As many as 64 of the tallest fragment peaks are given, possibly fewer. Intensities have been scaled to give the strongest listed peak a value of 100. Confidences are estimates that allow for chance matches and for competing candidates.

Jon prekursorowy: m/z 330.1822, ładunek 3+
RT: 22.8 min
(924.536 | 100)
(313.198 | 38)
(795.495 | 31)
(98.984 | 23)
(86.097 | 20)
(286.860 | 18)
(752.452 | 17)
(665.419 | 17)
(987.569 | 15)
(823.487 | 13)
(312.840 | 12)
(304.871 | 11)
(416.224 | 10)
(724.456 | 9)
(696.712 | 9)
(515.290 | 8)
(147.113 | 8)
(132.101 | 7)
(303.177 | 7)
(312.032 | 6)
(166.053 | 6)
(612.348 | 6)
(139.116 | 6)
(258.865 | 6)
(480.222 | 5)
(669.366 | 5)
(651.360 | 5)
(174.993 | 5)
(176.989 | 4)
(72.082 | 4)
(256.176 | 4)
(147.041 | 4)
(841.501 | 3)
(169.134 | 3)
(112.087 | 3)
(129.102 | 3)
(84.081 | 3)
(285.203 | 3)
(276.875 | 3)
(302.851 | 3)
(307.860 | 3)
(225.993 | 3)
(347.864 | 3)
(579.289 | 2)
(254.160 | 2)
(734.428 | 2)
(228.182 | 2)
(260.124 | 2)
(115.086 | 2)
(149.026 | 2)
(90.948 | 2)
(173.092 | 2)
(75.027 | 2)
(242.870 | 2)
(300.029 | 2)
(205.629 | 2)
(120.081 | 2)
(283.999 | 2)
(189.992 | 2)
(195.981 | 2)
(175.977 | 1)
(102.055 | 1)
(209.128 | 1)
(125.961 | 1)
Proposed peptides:
* RVGPVRSAM[Oxidation] - 0.99
Mass error: -3.6 ppm | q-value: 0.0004 | Protein: Tribbles homolog 1 (TRIB1, Q96RU8) | Measured neutral mass: 987.525 Da | Order not fixed by the main ion series: R1-V2
Explained peaks: 72.08 immonium V; 102.06 y1-CH4SO; 112.09 immonium R-NH3; 120.08 b2-NH3^2; 166.05 y1; 173.09 y2-CH4SO; 205.63 b4^2; 228.18 a2; 256.18 b2; 260.12 y3-CH4SO; 285.20 a3; 313.20 b3; 416.22 y4-CH4SO; 480.22 y4; 515.29 y5-CH4SO; 579.29 y5; 612.35 y6-CH4SO; 665.42 b6; 669.37 y7-CH4SO; 724.46 a7; 752.45 b7; 795.50 a8; 823.49 b8

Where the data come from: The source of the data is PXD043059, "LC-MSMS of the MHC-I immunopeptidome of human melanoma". The sample derives from Homo sapiens. Sample conditions: extract: MHC class I immunoprecipitated peptides. The samples were not digested with a protease. Data acquired on orbitrap.